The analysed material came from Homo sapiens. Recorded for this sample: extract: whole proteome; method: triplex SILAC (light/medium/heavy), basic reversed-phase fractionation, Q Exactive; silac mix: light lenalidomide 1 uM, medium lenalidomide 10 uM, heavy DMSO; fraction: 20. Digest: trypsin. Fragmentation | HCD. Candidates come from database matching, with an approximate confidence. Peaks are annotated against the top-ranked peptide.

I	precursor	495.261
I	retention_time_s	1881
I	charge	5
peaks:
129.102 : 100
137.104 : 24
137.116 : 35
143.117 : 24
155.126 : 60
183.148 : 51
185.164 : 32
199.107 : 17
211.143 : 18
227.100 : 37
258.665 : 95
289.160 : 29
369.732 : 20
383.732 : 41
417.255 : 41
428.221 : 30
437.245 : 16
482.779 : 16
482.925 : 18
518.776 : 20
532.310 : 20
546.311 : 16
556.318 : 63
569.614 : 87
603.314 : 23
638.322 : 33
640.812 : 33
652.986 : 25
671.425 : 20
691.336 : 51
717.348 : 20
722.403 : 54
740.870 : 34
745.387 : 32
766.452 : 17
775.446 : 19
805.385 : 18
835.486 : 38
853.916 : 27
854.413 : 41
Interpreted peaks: y4^2+ 258.665; y14^3+ 569.614; b5 556.318; internal-PL-CO 183.148; y11^2+ 691.336; y14^2+ isotope 854.413; y3 417.255; b7^2+ 383.732; internal-PE 227.100; y12^2+ 740.870; y10^2+ 640.812; y6 745.387; b4 428.221; y2 289.160; y14^2+ 853.916; b17^3+ 652.986; y8^2+ 518.776; internal-PL 211.143; y13^2+ 805.385; internal-PE-CO 199.107; b7 766.452; y7^2+ 437.245; b10^2+ 546.311
Matches:
- RSPSKPLPEVTDEYKNDVKNR 99%
Modified residues: none; Elemental formula: C106H174N32O36; Explained intensity: 60%; Bond coverage: 13 of 20; Protein's organism: Homo sapiens; Measured neutral mass: 2471.269 Da; Order not shown by the fragments: R1-S4, P6-L7, D12-E13, N16-D17, N20-R21